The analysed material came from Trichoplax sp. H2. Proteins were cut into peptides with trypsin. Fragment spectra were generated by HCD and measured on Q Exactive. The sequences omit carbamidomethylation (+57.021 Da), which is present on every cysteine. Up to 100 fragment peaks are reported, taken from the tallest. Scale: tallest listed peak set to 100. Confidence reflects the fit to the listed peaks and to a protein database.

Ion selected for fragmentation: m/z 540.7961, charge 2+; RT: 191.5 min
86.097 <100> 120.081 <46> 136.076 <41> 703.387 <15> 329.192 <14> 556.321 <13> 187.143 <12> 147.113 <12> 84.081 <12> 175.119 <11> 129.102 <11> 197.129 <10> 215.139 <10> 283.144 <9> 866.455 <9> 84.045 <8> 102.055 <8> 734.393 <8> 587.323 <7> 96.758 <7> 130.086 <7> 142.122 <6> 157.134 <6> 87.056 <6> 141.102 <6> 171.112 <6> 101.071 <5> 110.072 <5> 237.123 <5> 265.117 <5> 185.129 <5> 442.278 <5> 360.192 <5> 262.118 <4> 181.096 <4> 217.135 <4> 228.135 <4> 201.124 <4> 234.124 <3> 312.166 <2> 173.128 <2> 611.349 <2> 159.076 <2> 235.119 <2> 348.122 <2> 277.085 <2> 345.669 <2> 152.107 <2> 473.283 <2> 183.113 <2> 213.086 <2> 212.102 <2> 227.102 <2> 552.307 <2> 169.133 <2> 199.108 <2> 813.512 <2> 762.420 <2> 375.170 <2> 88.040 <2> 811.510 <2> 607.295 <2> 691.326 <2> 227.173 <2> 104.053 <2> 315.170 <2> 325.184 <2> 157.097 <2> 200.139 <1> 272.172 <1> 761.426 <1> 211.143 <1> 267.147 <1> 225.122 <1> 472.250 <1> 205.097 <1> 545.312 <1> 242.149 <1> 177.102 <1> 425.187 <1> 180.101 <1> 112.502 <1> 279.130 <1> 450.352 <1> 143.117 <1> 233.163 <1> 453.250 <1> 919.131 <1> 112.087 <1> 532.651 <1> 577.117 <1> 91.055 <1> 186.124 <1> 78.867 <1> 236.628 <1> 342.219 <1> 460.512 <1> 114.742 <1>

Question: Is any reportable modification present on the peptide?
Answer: No, none.

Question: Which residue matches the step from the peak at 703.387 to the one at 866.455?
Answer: The spacing of 163.068 matches tyrosine (Y), whose residue mass is 163.063.

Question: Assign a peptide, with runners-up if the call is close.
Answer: LTYFNIPGR, 0.99

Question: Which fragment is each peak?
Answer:
  86.097 imm L/I
  87.056 imm N
  112.087 imm R-NH3
  120.081 imm F
  136.076 imm Y
  175.119 y1
  187.143 a2
  197.129 b2-H2O
  200.139 internal-NI-CO
  211.143 internal-IP
  215.139 b2
  228.135 internal-NI
  234.124 internal-FN-CO
  237.123 internal-TY-CO
  262.118 internal-FN
  265.117 internal-TY
  312.166 y3-NH3
  325.184 internal-NIP
  329.192 y3
  360.192 b3-H2O
  442.278 y4
  556.321 y5
  703.387 y6
  734.393 b6-H2O
  866.455 y7

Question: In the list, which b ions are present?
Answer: b2.

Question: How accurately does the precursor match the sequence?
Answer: Since the calculated m/z is 540.7955, the error works out to +1.2 ppm.